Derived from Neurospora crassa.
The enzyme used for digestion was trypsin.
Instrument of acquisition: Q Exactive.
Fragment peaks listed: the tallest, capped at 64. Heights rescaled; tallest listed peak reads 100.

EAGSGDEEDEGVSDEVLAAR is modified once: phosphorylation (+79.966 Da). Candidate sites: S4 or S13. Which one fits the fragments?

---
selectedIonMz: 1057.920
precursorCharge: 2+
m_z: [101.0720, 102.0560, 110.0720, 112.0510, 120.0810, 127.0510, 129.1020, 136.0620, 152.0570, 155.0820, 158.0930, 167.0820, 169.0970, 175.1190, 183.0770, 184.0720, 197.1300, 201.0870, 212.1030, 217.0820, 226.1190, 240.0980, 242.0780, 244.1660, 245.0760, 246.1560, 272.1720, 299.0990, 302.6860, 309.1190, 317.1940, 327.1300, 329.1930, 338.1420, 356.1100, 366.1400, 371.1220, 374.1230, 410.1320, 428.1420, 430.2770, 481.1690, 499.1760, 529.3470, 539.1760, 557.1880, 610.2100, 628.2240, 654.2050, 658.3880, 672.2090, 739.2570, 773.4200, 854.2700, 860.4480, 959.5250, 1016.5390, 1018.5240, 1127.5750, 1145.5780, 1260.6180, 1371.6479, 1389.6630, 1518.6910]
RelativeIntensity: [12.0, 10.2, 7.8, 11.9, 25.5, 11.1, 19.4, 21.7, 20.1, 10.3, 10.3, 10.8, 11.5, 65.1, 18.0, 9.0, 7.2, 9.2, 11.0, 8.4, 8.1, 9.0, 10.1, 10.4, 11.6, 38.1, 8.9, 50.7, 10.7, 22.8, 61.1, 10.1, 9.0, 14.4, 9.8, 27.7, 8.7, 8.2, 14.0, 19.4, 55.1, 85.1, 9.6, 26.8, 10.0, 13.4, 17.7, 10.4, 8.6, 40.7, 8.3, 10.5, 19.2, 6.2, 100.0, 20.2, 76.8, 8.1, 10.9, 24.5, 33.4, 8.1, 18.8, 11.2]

The modification lies on S4, hence EAGS[Phospho]GDEEDEGVSDEVLAAR. Looking at y8+ at 860.4480, y10+ at 1016.5390 and y12+ at 1260.6180, the match is with S4, not with S13.

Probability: 99%
Ion assignments: 175.1190 y1+ +R, 246.1560 y2+ +A, 317.1940 y3+ +A, 430.2770 y4+ +L, 529.3470 y5+ +V, 658.3880 y6+ +E, 773.4200 y7+ +D, 860.4480 y8+ +S, 959.5250 y9+ +V, 1016.5390 y10+ +G, 1145.5780 y11+ +E, 1260.6180 y12+ +D, 1389.6630 y13+ +E, 1518.6910 y14+ +E, 201.0870 b2+ +EA, 158.0930 y1-NH3+, 1127.5750 y11-H2O+, 1371.6479 y13-H2O+, 183.0770 b2-H2O+, 240.0980 b3-H2O+, 327.1300 b4-H3PO4+, 499.1760 b6-H3PO4+, 628.2240 b7-H3PO4+, 102.0560 a1+, 217.0820 internal-DE-CO, 245.0760 internal-DE, 356.1100 internal-DEE-H2O, 374.1230 internal-DEE